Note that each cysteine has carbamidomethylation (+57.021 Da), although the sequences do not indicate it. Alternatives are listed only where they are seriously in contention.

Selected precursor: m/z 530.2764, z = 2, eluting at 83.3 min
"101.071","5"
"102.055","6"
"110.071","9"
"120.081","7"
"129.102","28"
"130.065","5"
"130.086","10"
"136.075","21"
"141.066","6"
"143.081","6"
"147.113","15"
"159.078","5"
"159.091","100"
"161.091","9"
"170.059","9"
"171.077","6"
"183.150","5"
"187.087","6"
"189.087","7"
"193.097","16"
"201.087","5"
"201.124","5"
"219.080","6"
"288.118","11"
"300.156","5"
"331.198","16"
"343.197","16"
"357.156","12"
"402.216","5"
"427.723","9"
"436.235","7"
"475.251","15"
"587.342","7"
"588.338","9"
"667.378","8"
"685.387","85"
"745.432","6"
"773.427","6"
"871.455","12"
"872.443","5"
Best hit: TSWPLGSPSK
Estimated confidence: confident
Modified residues: none
Precursor mass error: -1.3 ppm
Matched intensity: 66%
From protein: Protein piccolo (PCLO, Q9Y6V0)
Residues: 2602-2611
Organism: Homo sapiens
Peptide ends: one end was not made by the enzyme
Peak assignments:
"101.071","5" (unassigned)
"102.055","6" (unassigned)
"110.071","9" (unassigned)
"120.081","7" (unassigned)
"129.102","28" (y1-H2O)
"130.065","5" (unassigned)
"130.086","10" (y1-NH3)
"136.075","21" (unassigned)
"141.066","6" (unassigned)
"143.081","6" (unassigned)
"147.113","15" (y1)
"159.078","5" (unassigned)
"159.091","100" (imm(W))
"161.091","9" (a2)
"170.059","9" (unassigned)
"171.077","6" (b2-H2O)
"183.150","5" (unassigned)
"187.087","6" (unassigned)
"189.087","7" (b2)
"193.097","16" (unassigned)
"201.087","5" (unassigned)
"201.124","5" (unassigned)
"219.080","6" (unassigned)
"288.118","11" (unassigned)
"300.156","5" (unassigned)
"331.198","16" (y3)
"343.197","16" (y7²⁺)
"357.156","12" (b3-H2O)
"402.216","5" (unassigned)
"427.723","9" (y8-NH3²⁺)
"436.235","7" (y8²⁺)
"475.251","15" (y5)
"587.342","7" (unassigned)
"588.338","9" (y6)
"667.378","8" (y7-H2O)
"685.387","85" (y7)
"745.432","6" (unassigned)
"773.427","6" (unassigned)
"871.455","12" (unassigned)
"872.443","5" (unassigned)

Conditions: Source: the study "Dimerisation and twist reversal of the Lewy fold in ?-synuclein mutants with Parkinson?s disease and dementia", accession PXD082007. The sample originates from Homo sapiens. Experimental condition: material: brain; extract: sarkosyl-insoluble fraction; method: label-free LC-MS/MS, Q Exactive Plus. The protease here was trypsin. Fragmentation | HCD.